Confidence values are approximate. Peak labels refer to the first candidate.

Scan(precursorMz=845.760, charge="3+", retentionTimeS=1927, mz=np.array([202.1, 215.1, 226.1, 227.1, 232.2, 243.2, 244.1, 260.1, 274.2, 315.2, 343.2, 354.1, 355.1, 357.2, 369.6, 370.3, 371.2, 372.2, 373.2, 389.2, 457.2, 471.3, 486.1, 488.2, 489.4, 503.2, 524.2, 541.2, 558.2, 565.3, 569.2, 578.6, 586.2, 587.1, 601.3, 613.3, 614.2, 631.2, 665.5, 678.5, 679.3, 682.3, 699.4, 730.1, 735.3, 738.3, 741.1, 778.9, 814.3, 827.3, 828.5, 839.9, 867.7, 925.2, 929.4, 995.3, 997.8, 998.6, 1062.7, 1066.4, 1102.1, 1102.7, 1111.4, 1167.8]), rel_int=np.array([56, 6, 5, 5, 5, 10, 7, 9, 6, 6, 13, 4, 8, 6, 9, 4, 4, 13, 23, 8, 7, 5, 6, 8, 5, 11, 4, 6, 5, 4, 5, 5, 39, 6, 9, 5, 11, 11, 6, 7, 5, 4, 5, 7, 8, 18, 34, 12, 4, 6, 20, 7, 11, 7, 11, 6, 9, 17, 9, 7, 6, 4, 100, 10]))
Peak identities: 274.2 -> y2 +VR, 373.2 -> y3 +V, 488.2 -> y4 +D, 601.3 -> y5 +L, 738.3 -> y6 +H, 369.6 -> y6++, 995.3 -> y8 +QE, 1066.4 -> y9 +A, 814.3 -> y13++, 586.2 -> y14+++ +E, 929.4 -> y15++ +T, 997.8 -> y16++ +H, 1062.7 -> y17++ +E, 1111.4 -> y18++ +P, 741.1 -> y18+++, 1167.8 -> y19++ +L, 778.9 -> y19+++, 202.1 -> b2 +SN, 315.2 -> b3 +L, 541.2 -> b5 +PE, 614.2 -> b10++, 355.1 -> y3-H2O
Leading candidate: SNLPEHTERYEIAQEHLDVVR
Match probability: 99%
Modified residues: none; Monoisotopic mass: 2534.2514 Da; Explained intensity: 58%; Bond coverage: 15 of 20; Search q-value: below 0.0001; Protein: N-acetyl-S-alkylcysteine sulfoxide monooxygenase (cmoJ, O34974); Position in protein: 140-160; Observed mass: 2534.258 Da

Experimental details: Sample from Bacillus subtilis subsp. subtilis NCIB 3610 = ATCC 6051 = DSM 10. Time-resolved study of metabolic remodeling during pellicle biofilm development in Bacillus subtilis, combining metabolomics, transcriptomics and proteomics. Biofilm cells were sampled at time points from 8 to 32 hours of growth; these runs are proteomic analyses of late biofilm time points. Sample conditions: strain: NCIB 3610; material: pellicle biofilm cells; time: 32 h. Proteins were digested with trypsin. Fragmented using HCD. Fragment m/z values are accurate only to about 0.5.